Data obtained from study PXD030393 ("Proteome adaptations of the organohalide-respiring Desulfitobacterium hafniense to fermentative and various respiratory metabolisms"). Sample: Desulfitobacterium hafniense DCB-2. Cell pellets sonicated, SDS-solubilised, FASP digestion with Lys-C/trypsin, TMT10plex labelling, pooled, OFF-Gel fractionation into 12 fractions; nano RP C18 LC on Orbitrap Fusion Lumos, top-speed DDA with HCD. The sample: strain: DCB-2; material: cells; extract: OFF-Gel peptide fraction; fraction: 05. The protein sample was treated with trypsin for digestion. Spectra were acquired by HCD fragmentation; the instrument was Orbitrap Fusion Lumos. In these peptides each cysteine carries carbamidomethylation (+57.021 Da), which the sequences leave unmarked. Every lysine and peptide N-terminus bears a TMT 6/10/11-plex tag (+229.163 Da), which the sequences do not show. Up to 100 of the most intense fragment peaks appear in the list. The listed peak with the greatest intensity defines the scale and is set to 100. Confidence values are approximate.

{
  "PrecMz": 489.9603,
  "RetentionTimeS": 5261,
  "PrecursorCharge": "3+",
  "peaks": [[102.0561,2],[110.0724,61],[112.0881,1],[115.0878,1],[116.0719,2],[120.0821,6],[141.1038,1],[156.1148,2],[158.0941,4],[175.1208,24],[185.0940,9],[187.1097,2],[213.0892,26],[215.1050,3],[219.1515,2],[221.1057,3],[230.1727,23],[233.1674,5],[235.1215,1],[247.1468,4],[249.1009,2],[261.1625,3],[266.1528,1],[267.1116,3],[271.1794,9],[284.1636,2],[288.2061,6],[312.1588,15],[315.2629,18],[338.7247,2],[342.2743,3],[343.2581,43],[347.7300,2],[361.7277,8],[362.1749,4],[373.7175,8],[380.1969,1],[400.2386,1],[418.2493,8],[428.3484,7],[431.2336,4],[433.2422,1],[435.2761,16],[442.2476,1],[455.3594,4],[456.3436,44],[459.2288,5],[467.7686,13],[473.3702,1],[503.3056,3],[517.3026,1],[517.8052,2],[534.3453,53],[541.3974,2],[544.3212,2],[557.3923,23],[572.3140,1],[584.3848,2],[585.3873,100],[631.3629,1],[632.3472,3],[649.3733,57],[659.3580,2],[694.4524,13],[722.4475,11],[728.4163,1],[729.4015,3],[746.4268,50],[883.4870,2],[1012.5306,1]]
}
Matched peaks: 102.0561 = E immonium; 110.0724 = H immonium; 112.0881 = R-NH3 immonium; 120.0821 = F immonium; 158.0941 = y1-NH3+; 175.1208 = y1+; 185.0940 = internal PD-CO; 187.1097 = internal DV-CO; 213.0892 = internal PD; 215.1050 = internal DV; 219.1515 = internal VF-CO; 230.1727 = tag ion; 233.1674 = internal FL-CO; 235.1215 = internal HP; 247.1468 = internal VF; 249.1009 = internal EH-H2O; 261.1625 = internal FL; 267.1116 = internal EH; 271.1794 = y2-NH3+; 288.2061 = y2+; 312.1588 = internal PDV; 315.2629 = a1+; 343.2581 = b1+; 361.7277 = b4++; 362.1749 = internal DVF; 373.7175 = y6++; 380.1969 = internal IEH; 418.2493 = y3-NH3+; 428.3484 = a2+; 433.2422 = y7-H2O++; 435.2761 = y3+; 442.2476 = y7++; 456.3436 = b2+; 459.2288 = internal PDVF; 467.7686 = b6++; 517.3026 = b7++; 534.3453 = y4+; 557.3923 = a3+; 572.3140 = internal PDVFL; 585.3873 = b3+; 631.3629 = y5-H2O+; 632.3472 = y5-NH3+; 649.3733 = y5+; 694.4524 = a4+; 722.4475 = b4+; 728.4163 = y6-H2O+; 729.4015 = y6-NH3+; 746.4268 = y6+; 883.4870 = y7+; 1012.5306 = y8+
Peptide: IIEHPDVFLR [99%]
Mods: only the fixed ones
Calculated mass: 1466.8448 Da
Mass error: +9.7 ppm
Intensity explained: 95%
Backbone bonds with an ion: 9 of 9
Species: Desulfitobacterium hafniense
Neutral mass: 1466.859 Da